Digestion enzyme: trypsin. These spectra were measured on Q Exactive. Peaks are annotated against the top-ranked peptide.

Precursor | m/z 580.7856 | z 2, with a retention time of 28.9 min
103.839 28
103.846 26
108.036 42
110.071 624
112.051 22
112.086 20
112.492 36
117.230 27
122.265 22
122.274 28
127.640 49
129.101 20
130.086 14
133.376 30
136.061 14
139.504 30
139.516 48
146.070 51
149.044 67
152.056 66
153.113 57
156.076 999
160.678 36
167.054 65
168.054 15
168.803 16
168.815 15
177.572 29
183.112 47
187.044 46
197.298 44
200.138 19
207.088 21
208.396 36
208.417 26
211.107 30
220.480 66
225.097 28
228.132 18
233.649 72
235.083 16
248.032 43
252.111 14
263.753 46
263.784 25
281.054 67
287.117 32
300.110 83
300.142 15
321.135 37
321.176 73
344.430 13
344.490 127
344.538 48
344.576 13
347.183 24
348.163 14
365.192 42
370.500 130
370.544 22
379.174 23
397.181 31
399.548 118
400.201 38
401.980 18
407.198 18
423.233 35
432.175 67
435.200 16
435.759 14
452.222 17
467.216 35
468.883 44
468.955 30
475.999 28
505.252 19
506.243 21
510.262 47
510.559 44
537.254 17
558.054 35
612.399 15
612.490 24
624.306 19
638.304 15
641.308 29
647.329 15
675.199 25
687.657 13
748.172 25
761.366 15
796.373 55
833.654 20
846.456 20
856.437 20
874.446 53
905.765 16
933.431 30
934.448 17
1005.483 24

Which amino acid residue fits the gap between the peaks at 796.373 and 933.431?
That is a gap of 137.058, so it matches histidine (H) (residue mass 137.059).

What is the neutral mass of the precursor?
M = (m/z − 1.00728) × 2 = 1159.557 Da.

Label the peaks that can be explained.
110.071 = immonium H, 156.076 = y1, 200.138 = a2, 207.088 = int(HS-H2O), 211.107 = b2-NH3, 225.097 = int(HS), 228.132 = b2, 287.117 = y2, 347.183 = b3-H2O, 348.163 = b3-NH3, 365.192 = b3, 397.181 = int(HSAT), 400.201 = y3, 423.233 = int(ATHL), 435.200 = b4-NH3, 452.222 = b4, 467.216 = y8++, 505.252 = b5-H2O, 537.254 = y4, 624.306 = b6, 638.304 = y5, 761.366 = b7, 796.373 = y7, 846.456 = a8, 856.437 = b8-H2O, 874.446 = b8, 933.431 = y8, 1005.483 = b9

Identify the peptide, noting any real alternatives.
LNHSATHLMH
Match confidence: 99%

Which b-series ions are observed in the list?
b2, b3, b4, b6, b7, b8 and b9.

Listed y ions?
y1, y2, y3, y4, y5, y7 and y8.

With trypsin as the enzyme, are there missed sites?
Zero.